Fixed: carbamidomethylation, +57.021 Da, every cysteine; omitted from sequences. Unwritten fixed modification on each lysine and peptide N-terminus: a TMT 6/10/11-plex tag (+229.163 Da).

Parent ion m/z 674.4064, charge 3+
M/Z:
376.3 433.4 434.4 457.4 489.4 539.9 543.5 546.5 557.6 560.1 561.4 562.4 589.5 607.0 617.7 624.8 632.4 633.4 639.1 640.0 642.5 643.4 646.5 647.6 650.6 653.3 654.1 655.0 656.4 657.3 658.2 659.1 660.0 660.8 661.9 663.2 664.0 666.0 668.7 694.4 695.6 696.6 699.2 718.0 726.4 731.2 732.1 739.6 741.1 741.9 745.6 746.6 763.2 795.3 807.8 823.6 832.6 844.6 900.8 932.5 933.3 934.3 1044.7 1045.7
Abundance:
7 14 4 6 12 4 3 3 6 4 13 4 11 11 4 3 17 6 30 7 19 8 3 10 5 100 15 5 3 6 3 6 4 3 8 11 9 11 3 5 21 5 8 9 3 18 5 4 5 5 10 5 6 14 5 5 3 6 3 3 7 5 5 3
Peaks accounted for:
y1	376.3
y2	433.4
y3	561.4
y4	632.4
y5	745.6
y6	844.6
y8	1044.7
y11²⁺	718.0
b4²⁺	489.4
b6²⁺	589.5
b7²⁺	639.1
b8²⁺	695.6
b9²⁺	731.2
b10²⁺	795.3
b11²⁺	823.6
y2+i	434.4
y3+i	562.4
y4+i	633.4
y5+i	746.6
y8+i	1045.7
Candidate sequences: {"KM(+15.99)QDTVVLAQGK": "99%"}
Mods: oxidation on M2; Elemental formula: C80[13C]12H160N19[15N]3O25S; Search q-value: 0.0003; Source protein: Liprin-beta-1 (PPFIBP1, Q86W92); Order not shown by the fragments: M2-D4, T5-V6

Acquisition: In terms of species, the sample is from Homo sapiens. The peptides come from proteins digested with trypsin. The instrument in this experiment was Orbitrap Fusion; ions were fragmented by CID. MS2 resolution: low (0.5 m/z tolerance).